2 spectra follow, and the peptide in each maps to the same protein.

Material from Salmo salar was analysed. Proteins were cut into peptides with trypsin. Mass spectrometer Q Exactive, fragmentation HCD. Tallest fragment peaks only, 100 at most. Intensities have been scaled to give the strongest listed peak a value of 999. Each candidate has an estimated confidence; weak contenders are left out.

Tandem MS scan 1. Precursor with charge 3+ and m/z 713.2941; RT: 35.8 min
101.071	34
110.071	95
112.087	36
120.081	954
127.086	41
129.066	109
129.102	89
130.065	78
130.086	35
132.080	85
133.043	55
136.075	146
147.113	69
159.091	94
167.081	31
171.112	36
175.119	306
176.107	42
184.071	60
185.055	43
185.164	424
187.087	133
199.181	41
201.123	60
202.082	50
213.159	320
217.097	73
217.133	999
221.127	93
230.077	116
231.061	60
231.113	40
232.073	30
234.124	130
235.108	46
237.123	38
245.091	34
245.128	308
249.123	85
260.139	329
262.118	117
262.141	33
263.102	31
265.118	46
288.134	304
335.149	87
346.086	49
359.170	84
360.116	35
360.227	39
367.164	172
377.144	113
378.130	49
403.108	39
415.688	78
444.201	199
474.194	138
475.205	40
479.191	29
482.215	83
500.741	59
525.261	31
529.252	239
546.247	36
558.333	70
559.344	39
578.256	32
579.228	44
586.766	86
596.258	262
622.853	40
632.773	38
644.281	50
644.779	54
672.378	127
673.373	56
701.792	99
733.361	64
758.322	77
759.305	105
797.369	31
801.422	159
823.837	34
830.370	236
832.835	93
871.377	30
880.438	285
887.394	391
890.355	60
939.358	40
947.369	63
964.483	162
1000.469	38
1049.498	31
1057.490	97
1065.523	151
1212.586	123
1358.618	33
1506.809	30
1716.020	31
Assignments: 175.119 y1 +R; 335.149 y2 +C[Carbamidomethyl]; 482.215 y3 +F; 596.258 y4 +N; 367.164 y5++ +H; 830.370 y6 +P; 415.688 y6++; 887.394 y7 +G; 444.201 y7++; 1000.469 y8 +L; 500.741 y8++; 1057.490 y9 +G; 529.252 y9++; 586.766 y10++ +D; 644.281 y11++ +D; 701.792 y12++ +D; 759.305 y13++ +D; 832.835 y14++ +F; 890.355 y15++ +D; 947.369 y16++ +N; 245.128 b2 +PF; 359.170 b3 +N; 474.194 b4 +D; 579.228 y4-NH3; 578.256 y10-NH3++; 823.837 y14-H2O++; 217.133 a2; 171.112 internal GL; 202.082 internal ND-CO; 230.077 internal ND; 231.061 internal DD; 234.124 internal FN-CO; 235.108 internal DF-CO; 262.118 internal FN; 263.102 internal DF; 346.086 internal DDD; 377.144 internal FND; 378.130 internal DFD; 403.108 internal DDDG; 110.071 imm. H; 112.087 imm. R-NH3; 120.081 imm. F; 133.043 imm. C(cam); 644.779 y11++ isotope
Top hit: PFNDFDDDDGLGPHNFC[Carbamidomethyl]R (99%)

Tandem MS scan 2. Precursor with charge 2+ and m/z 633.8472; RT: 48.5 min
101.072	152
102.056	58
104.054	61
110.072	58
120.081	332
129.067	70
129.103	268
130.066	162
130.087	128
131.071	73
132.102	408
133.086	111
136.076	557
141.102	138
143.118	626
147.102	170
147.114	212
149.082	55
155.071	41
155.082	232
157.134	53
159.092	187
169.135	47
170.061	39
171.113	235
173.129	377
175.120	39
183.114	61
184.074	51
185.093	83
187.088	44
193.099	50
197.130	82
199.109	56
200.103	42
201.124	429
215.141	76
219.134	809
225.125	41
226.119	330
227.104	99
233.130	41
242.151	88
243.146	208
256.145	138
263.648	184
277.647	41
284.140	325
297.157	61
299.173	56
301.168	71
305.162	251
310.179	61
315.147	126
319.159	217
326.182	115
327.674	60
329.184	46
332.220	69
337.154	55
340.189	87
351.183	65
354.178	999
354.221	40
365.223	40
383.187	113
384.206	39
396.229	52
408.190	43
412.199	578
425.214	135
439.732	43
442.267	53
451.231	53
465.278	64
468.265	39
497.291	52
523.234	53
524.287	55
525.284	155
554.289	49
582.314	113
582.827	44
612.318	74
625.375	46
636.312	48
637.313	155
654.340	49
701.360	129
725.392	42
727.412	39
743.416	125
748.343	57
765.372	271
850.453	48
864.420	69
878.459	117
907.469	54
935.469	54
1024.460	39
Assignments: 132.102 y1 +L; 219.134 y2 +S; 332.220 y3 +L; 743.416 y6 +PWQ; 171.113 b2 +AV; 396.229 b5 +PGA; 524.287 b6 +Q; 935.469 b9 +PWQ; 201.124 y2-H2O; 442.267 y4-H2O; 725.392 y6-H2O; 143.118 a2; 226.119 internal PGA; 297.157 internal AQP; 329.184 internal QLS; 354.178 internal PGAQ; 412.199 internal QPW; 451.231 internal PGAQP; 525.284 internal PWQL; 612.318 internal PWQLS; 637.313 internal PGAQPW; 101.072 imm. Q; 159.092 imm. W
Top hit: AVPGAQPWQLSL (99%)

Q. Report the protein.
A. trypsin (habp2, A0A1S3N3C0).

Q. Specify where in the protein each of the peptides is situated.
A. PFNDFDDDDGLGPHNFCR (236-253), AVPGAQPWQLSL (386-397).

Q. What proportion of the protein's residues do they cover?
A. They cover 5% of the protein, 30 of its 623 residues.